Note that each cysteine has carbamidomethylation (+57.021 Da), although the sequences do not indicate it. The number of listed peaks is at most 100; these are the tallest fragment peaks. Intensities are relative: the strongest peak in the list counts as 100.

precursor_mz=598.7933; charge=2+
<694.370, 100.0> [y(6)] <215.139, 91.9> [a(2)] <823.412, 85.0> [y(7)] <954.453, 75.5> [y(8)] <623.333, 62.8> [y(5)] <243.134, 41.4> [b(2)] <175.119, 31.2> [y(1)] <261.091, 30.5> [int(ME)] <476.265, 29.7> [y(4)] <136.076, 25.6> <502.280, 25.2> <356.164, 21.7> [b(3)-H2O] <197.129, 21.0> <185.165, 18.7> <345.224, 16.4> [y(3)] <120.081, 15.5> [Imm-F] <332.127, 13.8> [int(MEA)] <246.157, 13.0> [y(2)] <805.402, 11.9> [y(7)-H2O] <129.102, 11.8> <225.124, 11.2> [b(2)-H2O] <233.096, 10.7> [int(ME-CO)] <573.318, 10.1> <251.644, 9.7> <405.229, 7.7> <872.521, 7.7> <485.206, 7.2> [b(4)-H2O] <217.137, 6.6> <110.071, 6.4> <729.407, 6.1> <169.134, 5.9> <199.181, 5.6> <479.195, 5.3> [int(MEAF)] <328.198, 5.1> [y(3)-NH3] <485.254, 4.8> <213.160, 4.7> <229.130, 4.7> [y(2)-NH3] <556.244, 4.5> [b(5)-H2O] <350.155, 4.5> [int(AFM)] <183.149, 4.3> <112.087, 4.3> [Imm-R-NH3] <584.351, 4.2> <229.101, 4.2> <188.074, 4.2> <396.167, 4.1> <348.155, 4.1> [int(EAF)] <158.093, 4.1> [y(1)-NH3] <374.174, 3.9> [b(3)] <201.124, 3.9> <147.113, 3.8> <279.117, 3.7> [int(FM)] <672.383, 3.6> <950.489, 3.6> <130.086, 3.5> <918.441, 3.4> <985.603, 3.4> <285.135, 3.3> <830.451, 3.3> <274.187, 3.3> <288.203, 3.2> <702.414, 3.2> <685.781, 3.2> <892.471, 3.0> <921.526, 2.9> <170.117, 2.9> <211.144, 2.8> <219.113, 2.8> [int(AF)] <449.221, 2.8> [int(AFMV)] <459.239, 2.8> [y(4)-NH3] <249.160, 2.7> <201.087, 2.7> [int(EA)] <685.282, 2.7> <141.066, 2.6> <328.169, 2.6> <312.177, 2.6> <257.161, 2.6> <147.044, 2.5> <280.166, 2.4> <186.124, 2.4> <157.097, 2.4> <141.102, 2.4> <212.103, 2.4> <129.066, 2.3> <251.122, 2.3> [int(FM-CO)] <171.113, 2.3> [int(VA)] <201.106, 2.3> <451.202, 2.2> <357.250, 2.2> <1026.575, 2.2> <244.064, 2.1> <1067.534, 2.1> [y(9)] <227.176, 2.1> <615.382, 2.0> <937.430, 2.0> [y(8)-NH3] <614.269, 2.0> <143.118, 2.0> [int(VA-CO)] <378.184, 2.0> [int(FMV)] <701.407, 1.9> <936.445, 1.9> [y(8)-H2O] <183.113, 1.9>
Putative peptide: ELMEAFMVAR
Posterior probability: 99%
Modified residues: none
Formula: C52H85N13O15S2
Error: -0.8 ppm
Bond coverage: 9 of 9
Measured neutral mass: 1195.572 Da

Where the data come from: Protease used: trypsin. Spectra were acquired by HCD fragmentation; the instrument was Orbitrap Exploris 480.